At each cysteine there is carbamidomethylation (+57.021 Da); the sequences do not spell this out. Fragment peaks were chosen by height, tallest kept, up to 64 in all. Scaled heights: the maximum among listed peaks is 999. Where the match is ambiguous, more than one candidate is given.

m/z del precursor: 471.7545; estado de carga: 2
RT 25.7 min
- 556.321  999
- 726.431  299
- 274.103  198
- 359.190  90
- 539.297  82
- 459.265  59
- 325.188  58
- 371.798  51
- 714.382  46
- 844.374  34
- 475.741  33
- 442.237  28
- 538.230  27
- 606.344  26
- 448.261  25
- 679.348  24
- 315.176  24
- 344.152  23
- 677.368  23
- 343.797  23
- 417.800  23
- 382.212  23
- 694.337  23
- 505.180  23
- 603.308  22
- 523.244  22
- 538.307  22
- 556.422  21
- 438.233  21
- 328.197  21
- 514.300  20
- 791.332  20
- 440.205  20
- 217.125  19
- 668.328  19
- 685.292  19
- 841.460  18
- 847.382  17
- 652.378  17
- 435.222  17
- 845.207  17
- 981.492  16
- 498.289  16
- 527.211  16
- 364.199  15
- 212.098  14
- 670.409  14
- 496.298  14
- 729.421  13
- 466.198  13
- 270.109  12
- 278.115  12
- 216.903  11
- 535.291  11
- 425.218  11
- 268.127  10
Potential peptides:
1) TDGIPNIGR: 99%
Formula: C39H67N13O14; Monoisotopic mass: 941.4930 Da; Share of listed intensity explained: 65%; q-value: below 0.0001; Measured neutral mass: 941.494 Da
Peak identities: 274.10 (b(3)), 325.19 (internal IPN), 328.20 (y(3)-NH3), 382.21 (internal GIPN), 442.24 (y(4)-NH3), 459.27 (y(4)), 539.30 (y(5)-NH3), 556.32 (y(5)), 652.38 (y(6)-NH3), 694.34 (b(7)-NH3), 726.43 (y(7)), 841.46 (y(8))

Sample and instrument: Biological source: Flavobacterium johnsoniae. Digestion enzyme: trypsin. The measurements were made on timsTOF Pro.